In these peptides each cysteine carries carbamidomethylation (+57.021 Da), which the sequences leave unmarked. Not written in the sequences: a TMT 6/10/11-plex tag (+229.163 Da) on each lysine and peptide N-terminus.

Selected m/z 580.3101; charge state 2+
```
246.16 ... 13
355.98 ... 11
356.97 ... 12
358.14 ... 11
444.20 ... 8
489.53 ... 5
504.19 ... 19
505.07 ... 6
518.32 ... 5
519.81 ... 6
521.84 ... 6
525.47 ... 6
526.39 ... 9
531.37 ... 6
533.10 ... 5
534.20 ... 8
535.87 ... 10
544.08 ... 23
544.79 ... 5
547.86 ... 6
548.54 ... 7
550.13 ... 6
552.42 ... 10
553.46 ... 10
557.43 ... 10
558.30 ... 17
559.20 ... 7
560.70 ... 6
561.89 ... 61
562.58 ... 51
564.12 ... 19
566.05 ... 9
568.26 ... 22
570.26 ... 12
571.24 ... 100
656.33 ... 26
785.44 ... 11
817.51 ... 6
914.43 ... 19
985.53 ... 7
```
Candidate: LTPDEEAR
Chance of being right: 0.99
Calculated monoisotopic mass: 1158.6084 Da | Error: -2.3 ppm | Explained intensity: 35% | Bonds covered: 5 of 7 | Cleavage: one end was not made by the enzyme | Order not fixed by the main ion series: L1-T2, P3-D4
Peak annotations:
y2 246.16
y4 504.19
b2 444.20
b4 656.33
b5 785.44
b6 914.43
b7 985.53
prec-H2O++ 571.24
y4 M+1 505.07

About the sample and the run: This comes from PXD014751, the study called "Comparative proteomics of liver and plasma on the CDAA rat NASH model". The sample derives from Rattus norvegicus. Experimental condition: strain: Han Wistar (RjHan:WI); time: 12 weeks on diet; diet: CDAA and CSAA animals mixed in one TMT plex. Cleavage enzyme: trypsin. Recorded with CID fragmentation (instrument: Orbitrap Fusion Lumos). MS2 resolution: low (0.5 m/z tolerance).